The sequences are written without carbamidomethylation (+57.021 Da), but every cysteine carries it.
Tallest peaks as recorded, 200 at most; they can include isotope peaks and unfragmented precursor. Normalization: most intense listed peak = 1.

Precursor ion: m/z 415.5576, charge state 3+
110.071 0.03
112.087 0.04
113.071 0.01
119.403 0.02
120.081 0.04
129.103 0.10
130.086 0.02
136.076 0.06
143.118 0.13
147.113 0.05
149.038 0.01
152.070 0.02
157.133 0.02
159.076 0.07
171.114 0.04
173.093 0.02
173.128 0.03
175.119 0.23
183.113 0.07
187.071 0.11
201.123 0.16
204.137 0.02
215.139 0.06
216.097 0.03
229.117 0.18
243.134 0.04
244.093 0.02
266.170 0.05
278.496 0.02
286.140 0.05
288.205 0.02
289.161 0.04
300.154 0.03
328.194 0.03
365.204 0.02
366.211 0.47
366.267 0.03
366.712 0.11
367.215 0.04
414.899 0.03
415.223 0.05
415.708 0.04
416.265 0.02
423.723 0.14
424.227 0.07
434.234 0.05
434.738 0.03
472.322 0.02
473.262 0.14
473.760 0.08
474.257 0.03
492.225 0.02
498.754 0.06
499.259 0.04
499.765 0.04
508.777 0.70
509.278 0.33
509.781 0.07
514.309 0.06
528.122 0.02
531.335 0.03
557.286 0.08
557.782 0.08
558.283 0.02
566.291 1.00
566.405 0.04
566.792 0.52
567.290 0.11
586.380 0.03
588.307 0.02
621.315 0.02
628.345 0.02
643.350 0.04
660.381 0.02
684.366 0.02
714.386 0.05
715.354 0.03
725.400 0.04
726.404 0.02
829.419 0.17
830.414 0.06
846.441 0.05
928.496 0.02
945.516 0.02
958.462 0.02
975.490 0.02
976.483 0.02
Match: IDAVDAETVRR
Confidence: 99%
Mods: none
Chemical formula: C51H89N17O19
Bond coverage: 8 of 10
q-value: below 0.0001
Precursor neutral mass: 1243.651 Da
Residues the ladder does not order: T8-R10
Fragment ions: 566.291 -> y10++ | 508.777 -> y9++ | 566.792 -> y10++ iso1 | 366.211 -> y6++ | 509.278 -> y9++ iso1 | 175.119 -> y1 | 229.117 -> b2 | 829.419 -> y7-NH3 | 201.123 -> a2 | 473.262 -> y8++ | 423.723 -> y7++ | 143.118 -> internal AV-CO | 366.712 -> y6++ iso1 | 567.290 -> y10++ iso2 | 187.071 -> internal DA | 557.782 -> y10-NH3++ | 557.286 -> y10-H2O++ | 473.760 -> y8++ iso1 | 424.227 -> y7++ iso1 | 159.076 -> internal DA-CO | 509.781 -> y9++ iso2 | 514.309 -> y4-NH3 | 714.386 -> y6-NH3 | 266.170 -> y4++ | 286.140 -> internal DAV | 846.441 -> y7 | 171.114 -> internal AV | 112.087 -> immonium R-NH3 | 643.350 -> y5-NH3 | 367.215 -> y6++ iso2 | 300.154 -> b3 | 474.257 -> y8++ iso2 | 531.335 -> y4 | 558.283 -> y10-NH3++ iso1 | 660.381 -> y5 | 945.516 -> y8

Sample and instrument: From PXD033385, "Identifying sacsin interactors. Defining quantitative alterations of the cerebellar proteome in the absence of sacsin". The study's record names Homo sapiens and Mus musculus. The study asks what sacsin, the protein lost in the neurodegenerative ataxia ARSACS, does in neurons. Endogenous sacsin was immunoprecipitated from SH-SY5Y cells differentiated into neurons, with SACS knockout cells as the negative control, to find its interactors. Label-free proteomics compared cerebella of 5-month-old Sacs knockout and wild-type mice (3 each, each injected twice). The digestion used trypsin. Acquired with HCD fragmentation.